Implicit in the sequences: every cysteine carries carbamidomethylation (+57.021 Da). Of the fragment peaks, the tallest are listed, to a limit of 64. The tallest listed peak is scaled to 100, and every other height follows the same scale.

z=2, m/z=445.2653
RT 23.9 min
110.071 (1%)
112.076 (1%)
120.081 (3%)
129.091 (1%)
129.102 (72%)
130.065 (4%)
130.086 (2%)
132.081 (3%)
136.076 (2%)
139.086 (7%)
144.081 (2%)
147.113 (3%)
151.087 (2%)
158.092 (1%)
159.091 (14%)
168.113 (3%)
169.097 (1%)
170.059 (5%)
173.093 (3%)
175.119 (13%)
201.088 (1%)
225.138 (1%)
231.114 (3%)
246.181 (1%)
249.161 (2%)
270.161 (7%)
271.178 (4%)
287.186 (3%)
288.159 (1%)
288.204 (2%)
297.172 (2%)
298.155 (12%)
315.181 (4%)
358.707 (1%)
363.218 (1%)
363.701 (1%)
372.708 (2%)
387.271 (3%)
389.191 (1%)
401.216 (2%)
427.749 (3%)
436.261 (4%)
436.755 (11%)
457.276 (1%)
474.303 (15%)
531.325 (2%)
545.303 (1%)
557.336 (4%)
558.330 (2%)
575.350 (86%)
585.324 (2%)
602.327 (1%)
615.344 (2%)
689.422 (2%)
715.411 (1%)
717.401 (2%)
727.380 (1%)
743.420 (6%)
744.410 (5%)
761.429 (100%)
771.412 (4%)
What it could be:
- KWTSVIR | high
Precursor mass error: -2.3 ppm | Intensity explained: 65% | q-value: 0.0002 | Precursor neutral mass: 888.516 Da
Assignments:
y1-NH3+ 158.092
immonium W 159.091
y1+ 175.119
y2-NH3+ 271.178
a2+ 287.186
y2+ 288.204
b2-H2O+ 297.172
b2-NH3+ 298.155
b2+ 315.181
y6-NH3++ 372.708
y3+ 387.271
prec-H2O++ 436.261
prec-NH3++ 436.755
y4-NH3+ 457.276
y4+ 474.303
y5-H2O+ 557.336
y5+ 575.350
b5+ 602.327
b6+ 715.411
y6-H2O+ 743.420
y6-NH3+ 744.410
y6+ 761.429

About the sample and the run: The study's record names Homo sapiens and Mus musculus. Proteolytic enzyme: trypsin. Dissociation method: HCD.